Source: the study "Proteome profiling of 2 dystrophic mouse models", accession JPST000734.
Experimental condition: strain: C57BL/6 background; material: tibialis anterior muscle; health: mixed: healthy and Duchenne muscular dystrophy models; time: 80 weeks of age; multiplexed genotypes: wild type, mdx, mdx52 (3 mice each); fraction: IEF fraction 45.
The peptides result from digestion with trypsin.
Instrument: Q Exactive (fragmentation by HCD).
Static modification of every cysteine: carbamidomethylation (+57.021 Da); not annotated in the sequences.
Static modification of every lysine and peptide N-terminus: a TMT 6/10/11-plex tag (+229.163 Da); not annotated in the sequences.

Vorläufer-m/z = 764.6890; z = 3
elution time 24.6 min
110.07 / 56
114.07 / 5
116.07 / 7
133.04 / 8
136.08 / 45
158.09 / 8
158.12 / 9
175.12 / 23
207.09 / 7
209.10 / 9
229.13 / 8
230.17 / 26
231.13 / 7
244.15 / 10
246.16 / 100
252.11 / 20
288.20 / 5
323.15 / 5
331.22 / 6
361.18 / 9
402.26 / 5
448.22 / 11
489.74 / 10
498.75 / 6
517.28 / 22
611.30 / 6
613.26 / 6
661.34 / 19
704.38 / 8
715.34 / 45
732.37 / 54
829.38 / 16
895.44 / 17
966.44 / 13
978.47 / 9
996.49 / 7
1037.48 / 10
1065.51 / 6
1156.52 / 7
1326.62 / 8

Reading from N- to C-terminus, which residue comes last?
Arginine, symbol R.

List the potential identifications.
#1 TADSGAYTCVAHNPAGEDAR: 0.99

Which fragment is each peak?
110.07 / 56 [H immonium]
114.07 / 5 [n/a]
116.07 / 7 [n/a]
133.04 / 8 [C(cam) immonium]
136.08 / 45 [Y immonium]
158.09 / 8 [y1-NH3]
158.12 / 9 [n/a]
175.12 / 23 [y1]
207.09 / 7 [n/a]
209.10 / 9 [internal AH]
229.13 / 8 [y2-NH3]
230.17 / 26 [tag ion]
231.13 / 7 [n/a]
244.15 / 10 [n/a]
246.16 / 100 [y2]
252.11 / 20 [internal HN]
288.20 / 5 [n/a]
323.15 / 5 [internal AHN]
331.22 / 6 [b1]
361.18 / 9 [y3]
402.26 / 5 [b2]
448.22 / 11 [n/a]
489.74 / 10 [n/a]
498.75 / 6 [n/a]
517.28 / 22 [b3]
611.30 / 6 [n/a]
613.26 / 6 [n/a]
661.34 / 19 [b5]
704.38 / 8 [a6]
715.34 / 45 [y7]
732.37 / 54 [b6]
829.38 / 16 [y8]
895.44 / 17 [b7]
966.44 / 13 [y9]
978.47 / 9 [b8-H2O]
996.49 / 7 [b8]
1037.48 / 10 [y10]
1065.51 / 6 [n/a]
1156.52 / 7 [b9]
1326.62 / 8 [b11]

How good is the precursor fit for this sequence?
From the calculated m/z, 764.6886, an error of +0.5 ppm follows.

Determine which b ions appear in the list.
b1, b2, b3, b5, b6, b7, b8, b9 and b11.

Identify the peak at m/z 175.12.
Peak m/z 175.12 -> y1: the last residue (R), charge 1+.

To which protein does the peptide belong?
Hemicentin-2 (Hmcn2, A2AJ76), residues 3316 to 3335.